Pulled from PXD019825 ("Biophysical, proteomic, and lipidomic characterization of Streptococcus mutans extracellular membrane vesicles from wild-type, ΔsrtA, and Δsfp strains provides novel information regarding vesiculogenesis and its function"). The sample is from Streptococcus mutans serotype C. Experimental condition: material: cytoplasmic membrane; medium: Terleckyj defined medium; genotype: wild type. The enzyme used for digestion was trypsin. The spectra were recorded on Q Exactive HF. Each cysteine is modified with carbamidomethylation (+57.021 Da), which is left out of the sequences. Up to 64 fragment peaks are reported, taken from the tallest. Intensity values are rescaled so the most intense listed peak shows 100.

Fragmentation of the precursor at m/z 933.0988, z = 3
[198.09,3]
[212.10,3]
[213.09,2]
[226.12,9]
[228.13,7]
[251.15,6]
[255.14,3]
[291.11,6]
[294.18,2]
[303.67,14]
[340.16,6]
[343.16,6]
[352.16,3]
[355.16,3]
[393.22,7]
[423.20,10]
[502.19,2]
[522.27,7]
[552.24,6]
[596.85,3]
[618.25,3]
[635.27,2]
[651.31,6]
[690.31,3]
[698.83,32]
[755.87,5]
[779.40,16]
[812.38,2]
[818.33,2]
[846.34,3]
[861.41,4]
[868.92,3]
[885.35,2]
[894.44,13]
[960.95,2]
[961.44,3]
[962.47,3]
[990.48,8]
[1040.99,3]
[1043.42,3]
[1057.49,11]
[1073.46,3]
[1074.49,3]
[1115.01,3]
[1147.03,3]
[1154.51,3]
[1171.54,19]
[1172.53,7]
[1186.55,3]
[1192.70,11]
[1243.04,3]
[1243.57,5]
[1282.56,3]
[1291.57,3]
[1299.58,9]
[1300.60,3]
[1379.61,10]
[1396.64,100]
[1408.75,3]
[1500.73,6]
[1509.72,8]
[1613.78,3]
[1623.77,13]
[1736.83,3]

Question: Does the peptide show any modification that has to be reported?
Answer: Yes, it is modified: oxidation on M8.

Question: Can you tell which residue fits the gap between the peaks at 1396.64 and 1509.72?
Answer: The spacing of 113.08 matches leucine or isoleucine (L/I), whose residue mass is 113.08.

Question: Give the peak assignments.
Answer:
y3	393.22
y4	522.27
y5	651.31
y6	779.40
y7	894.44
y8	1057.49
y9	1171.54
y10	1299.58
y11	1396.64
y11^2+	698.83
y12	1509.72
y13	1623.77
y13^2+	812.38
y14	1736.83
y14^2+	868.92
y16^2+	990.48
y17^2+	1040.99
b9	818.33
y9-17	1154.51
y10-17	1282.56
y11-17	1379.61
y11-17^2+	690.31
b3-18	198.09
b5-18	352.16
b6-18	423.20
b7-18	552.24
b11-18	1043.42
internal-GPG	212.10
internal-PQ	226.12
internal-LN	228.13
internal-PQN	340.16
internal-PGAE	355.16
internal-PGAEM(ox)	502.19

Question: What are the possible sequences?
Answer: GTGPGAEM(ox)TGWLNLPQNYDKEEFAR
Conf.: 99%

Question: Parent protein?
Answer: Glucose-6-phosphate isomerase (pgi, Q9X670), residues 38 to 62.